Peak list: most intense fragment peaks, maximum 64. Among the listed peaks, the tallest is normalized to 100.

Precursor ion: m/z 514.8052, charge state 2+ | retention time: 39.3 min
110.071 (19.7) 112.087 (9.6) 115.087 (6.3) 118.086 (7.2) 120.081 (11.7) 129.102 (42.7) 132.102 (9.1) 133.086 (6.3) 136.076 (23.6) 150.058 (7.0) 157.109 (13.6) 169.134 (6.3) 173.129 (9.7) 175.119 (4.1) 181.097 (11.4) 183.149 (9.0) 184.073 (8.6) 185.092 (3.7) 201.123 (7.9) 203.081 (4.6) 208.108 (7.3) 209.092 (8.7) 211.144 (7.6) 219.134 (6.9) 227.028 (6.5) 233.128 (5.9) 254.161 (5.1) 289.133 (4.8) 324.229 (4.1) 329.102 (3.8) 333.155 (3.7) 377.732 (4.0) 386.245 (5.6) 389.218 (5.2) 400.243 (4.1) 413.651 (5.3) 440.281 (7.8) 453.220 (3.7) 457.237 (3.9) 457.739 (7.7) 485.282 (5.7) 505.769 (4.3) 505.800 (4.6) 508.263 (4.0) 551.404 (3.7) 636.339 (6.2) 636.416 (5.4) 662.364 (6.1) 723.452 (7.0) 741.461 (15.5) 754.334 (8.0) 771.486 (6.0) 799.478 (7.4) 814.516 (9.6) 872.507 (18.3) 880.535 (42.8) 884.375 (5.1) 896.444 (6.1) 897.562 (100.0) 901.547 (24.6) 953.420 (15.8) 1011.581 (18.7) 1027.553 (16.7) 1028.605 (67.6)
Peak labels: R-NH3 immonium = 112.09; y1 = 150.06; b2 = 254.16; y2-NH3 = 289.13; b8++ = 440.28; prec-H2O++ = 505.80; b6 = 636.42; y6 = 662.36; b7 = 723.45; y8 = 872.51; prec = 1028.61
Proposed peptides: {"RPLLVGSRM": "90%"}
PTMs: none
Share of listed intensity explained: 19%
Cleavages seen: 6 of 8
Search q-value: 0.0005
Protein match: Geranylgeranyl transferase type-2 subunit alpha (RABGGTA, Q92696)
Location: 263-271
Observed mass: 1027.596 Da

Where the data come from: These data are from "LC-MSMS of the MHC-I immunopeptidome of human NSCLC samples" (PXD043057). Origin (species): Homo sapiens. The sample: material: lung tumor tissue; clinical group: non-small cell lung carcinoma; extract: MHC class I immunoprecipitation (W6/32), eluted peptides. Enzyme field: none; sample not digested. Data acquired on orbitrap.